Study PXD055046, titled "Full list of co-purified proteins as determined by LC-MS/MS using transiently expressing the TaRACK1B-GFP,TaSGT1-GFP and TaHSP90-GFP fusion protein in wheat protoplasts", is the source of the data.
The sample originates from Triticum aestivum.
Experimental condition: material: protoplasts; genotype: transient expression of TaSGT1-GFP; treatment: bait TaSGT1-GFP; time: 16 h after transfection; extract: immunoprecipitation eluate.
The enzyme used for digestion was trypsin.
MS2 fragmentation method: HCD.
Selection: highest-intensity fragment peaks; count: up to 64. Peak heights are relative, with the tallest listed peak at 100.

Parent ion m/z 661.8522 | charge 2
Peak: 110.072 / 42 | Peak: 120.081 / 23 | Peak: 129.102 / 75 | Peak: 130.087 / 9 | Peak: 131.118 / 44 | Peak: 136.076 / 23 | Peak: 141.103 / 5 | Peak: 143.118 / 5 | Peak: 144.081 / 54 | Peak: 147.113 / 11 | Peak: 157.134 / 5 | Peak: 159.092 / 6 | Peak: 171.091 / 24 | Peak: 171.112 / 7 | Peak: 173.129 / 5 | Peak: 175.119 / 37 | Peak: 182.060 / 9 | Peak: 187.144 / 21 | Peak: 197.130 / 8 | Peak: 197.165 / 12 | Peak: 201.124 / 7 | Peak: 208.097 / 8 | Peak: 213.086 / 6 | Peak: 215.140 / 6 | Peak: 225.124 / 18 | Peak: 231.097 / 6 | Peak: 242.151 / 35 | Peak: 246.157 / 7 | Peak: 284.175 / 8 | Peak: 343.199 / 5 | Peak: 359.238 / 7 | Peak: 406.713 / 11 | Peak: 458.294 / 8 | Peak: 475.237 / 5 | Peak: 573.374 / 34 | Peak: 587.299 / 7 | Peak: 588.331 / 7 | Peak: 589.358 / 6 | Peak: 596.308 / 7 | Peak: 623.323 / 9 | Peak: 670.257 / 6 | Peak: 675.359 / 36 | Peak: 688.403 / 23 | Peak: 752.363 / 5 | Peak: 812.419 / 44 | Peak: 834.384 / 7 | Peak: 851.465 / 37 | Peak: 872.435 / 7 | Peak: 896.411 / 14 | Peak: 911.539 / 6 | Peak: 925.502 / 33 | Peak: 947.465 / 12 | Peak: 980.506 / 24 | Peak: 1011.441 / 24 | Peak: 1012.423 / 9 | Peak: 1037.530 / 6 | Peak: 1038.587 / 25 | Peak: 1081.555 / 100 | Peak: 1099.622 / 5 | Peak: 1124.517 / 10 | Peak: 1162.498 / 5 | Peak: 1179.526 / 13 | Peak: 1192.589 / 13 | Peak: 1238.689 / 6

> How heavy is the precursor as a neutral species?
1321.690 Da, which is the difference m/z − 1.00728 multiplied by 2.

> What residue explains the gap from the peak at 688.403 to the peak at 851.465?
Observed 163.062, residue mass 163.063, matched to tyrosine (Y).

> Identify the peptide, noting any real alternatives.
LQTEYDTLLAR (prob. 0.99)

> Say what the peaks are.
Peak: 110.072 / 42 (unassigned) | Peak: 120.081 / 23 (unassigned) | Peak: 129.102 / 75 (unassigned) | Peak: 130.087 / 9 (unassigned) | Peak: 131.118 / 44 (unassigned) | Peak: 136.076 / 23 (Y immonium) | Peak: 141.103 / 5 (unassigned) | Peak: 143.118 / 5 (unassigned) | Peak: 144.081 / 54 (unassigned) | Peak: 147.113 / 11 (unassigned) | Peak: 157.134 / 5 (unassigned) | Peak: 159.092 / 6 (unassigned) | Peak: 171.091 / 24 (unassigned) | Peak: 171.112 / 7 (unassigned) | Peak: 173.129 / 5 (unassigned) | Peak: 175.119 / 37 (y(1)) | Peak: 182.060 / 9 (unassigned) | Peak: 187.144 / 21 (unassigned) | Peak: 197.130 / 8 (unassigned) | Peak: 197.165 / 12 (unassigned) | Peak: 201.124 / 7 (unassigned) | Peak: 208.097 / 8 (unassigned) | Peak: 213.086 / 6 (unassigned) | Peak: 215.140 / 6 (unassigned) | Peak: 225.124 / 18 (b(2)-NH3) | Peak: 231.097 / 6 (unassigned) | Peak: 242.151 / 35 (b(2)) | Peak: 246.157 / 7 (y(2)) | Peak: 284.175 / 8 (unassigned) | Peak: 343.199 / 5 (b(3)) | Peak: 359.238 / 7 (y(3)) | Peak: 406.713 / 11 (unassigned) | Peak: 458.294 / 8 (unassigned) | Peak: 475.237 / 5 (unassigned) | Peak: 573.374 / 34 (y(5)) | Peak: 587.299 / 7 (unassigned) | Peak: 588.331 / 7 (unassigned) | Peak: 589.358 / 6 (unassigned) | Peak: 596.308 / 7 (y(10)-H2O++) | Peak: 623.323 / 9 (unassigned) | Peak: 670.257 / 6 (unassigned) | Peak: 675.359 / 36 (unassigned) | Peak: 688.403 / 23 (y(6)) | Peak: 752.363 / 5 (unassigned) | Peak: 812.419 / 44 (unassigned) | Peak: 834.384 / 7 (unassigned) | Peak: 851.465 / 37 (y(7)) | Peak: 872.435 / 7 (unassigned) | Peak: 896.411 / 14 (unassigned) | Peak: 911.539 / 6 (unassigned) | Peak: 925.502 / 33 (unassigned) | Peak: 947.465 / 12 (unassigned) | Peak: 980.506 / 24 (y(8)) | Peak: 1011.441 / 24 (unassigned) | Peak: 1012.423 / 9 (unassigned) | Peak: 1037.530 / 6 (unassigned) | Peak: 1038.587 / 25 (unassigned) | Peak: 1081.555 / 100 (y(9)) | Peak: 1099.622 / 5 (unassigned) | Peak: 1124.517 / 10 (unassigned) | Peak: 1162.498 / 5 (unassigned) | Peak: 1179.526 / 13 (unassigned) | Peak: 1192.589 / 13 (y(10)-NH3) | Peak: 1238.689 / 6 (unassigned)

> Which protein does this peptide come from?
valine--tRNA ligase (CAMPLR22A2D_LOCUS2448, A0A7H4LGV0), residues 935 to 945; number of other genes with the same peptide: 4.

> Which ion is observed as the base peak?
That's y(9) at m/z 1081.555, in other words the last 9 residues (TEYDTLLAR), charge 1+.